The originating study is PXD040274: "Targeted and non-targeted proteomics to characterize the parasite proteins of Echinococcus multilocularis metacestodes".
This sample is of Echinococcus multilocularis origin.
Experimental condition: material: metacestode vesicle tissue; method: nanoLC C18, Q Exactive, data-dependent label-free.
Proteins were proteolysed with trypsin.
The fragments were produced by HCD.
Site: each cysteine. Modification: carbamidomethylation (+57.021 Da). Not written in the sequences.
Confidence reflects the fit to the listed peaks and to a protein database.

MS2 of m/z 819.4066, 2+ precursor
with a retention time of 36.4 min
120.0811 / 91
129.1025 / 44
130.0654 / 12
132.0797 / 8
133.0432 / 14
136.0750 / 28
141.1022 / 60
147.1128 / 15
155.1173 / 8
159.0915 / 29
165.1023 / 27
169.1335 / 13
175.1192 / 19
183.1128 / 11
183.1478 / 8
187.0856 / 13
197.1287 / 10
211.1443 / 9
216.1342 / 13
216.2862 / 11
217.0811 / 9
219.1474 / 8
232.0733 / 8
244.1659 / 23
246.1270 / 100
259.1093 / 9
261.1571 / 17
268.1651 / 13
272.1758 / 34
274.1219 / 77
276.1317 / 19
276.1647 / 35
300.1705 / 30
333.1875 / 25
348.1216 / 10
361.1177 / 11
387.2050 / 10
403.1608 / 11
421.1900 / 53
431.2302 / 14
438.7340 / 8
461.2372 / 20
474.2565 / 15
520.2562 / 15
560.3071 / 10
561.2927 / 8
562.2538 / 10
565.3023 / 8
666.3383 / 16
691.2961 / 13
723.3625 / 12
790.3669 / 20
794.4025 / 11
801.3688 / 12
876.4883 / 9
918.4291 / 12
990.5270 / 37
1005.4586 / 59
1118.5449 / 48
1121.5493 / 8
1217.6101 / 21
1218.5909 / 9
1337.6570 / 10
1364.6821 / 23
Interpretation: CIFVLSQVENDTGR - probable
Modifications: only the fixed ones | Molecular formula: C69H112N20O24S | Mass error: +6.6 ppm | Backbone bonds with an ion: 10 of 13 | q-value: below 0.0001 | Protein: Islet cell autoantigen 1 (EmuJ_000262900, A0A087W2E5) | Organism: Echinococcus multilocularis | Measured neutral mass: 1636.799 Da
Peak assignments: Imm-F = 120.0811, a1 = 133.0432, y1 = 175.1192, int(DT) = 217.0811, a2 = 246.1270, int(IF) = 261.1571, b2 = 274.1219, y3 = 333.1875, b3 = 421.1900, b4 = 520.2562, y5 = 562.2538, y6 = 691.2961, y7 = 790.3669, y8 = 918.4291, y9 = 1005.4586, y10 = 1118.5449, y11 = 1217.6101, y12 = 1364.6821